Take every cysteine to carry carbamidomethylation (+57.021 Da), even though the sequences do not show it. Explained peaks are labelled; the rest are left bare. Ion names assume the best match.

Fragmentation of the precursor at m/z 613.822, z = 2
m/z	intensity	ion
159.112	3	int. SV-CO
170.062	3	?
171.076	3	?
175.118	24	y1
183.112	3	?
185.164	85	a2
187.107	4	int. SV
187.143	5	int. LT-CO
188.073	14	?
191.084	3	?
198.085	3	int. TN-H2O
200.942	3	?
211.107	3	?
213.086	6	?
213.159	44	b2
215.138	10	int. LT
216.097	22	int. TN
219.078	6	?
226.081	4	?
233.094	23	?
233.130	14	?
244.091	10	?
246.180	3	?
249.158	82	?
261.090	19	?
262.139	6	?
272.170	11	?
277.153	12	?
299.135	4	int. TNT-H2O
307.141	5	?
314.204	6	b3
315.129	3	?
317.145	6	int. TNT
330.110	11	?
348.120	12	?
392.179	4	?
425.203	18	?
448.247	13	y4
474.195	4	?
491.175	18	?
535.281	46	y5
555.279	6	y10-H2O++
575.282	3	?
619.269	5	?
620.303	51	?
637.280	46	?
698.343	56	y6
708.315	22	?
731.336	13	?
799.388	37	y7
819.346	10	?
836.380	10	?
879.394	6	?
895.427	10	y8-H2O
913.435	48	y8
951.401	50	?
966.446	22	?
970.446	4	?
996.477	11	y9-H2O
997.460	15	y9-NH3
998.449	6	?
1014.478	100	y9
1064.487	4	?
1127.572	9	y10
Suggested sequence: VLTNTYSSSVR - confident
Intensity explained: 51%
Backbone bonds with an ion: 8 of 10
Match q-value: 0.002
Neutral mass: 1225.629 Da

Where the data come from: Enzyme used for proteolysis: trypsin. Spectra were acquired on Q Exactive.